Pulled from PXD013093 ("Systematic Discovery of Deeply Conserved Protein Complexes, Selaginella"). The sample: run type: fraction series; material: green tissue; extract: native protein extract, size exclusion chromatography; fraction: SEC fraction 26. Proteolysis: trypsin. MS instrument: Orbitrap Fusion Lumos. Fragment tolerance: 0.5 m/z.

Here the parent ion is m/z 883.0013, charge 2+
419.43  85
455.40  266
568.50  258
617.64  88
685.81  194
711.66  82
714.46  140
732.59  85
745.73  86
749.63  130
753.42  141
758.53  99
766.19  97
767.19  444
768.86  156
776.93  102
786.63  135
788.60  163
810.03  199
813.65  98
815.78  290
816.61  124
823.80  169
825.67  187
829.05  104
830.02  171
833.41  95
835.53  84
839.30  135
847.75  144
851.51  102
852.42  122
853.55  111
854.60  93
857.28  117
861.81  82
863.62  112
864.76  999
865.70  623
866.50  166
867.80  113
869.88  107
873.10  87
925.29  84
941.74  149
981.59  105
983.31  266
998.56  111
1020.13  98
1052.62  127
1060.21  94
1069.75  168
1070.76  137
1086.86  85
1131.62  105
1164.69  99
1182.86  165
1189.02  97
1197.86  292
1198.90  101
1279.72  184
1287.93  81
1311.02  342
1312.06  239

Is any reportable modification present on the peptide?
None.

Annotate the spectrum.
1311.02 y12
1197.86 b11
455.40 y4 or b4
568.50 y5
1312.06 y12 M+1
1069.75 y9
1182.86 y10
941.74 y8
1070.76 y9 M+1
1198.90 b11 M+1

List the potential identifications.
  LVLEGALQMEIIPNPK (confident, 99%)

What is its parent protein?
UTP--glucose-1-phosphate uridylyltransferase (SELMODRAFT_174313, D8RTW0), residues 311 to 326; number of other genes with the same peptide: 1.

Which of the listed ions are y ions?
y5, y8, y9, y10 and y12.

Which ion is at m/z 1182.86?
The peak at m/z 1182.86 is the ion y10, which here means the last 10 residues (LQMEIIPNPK), charge 1+.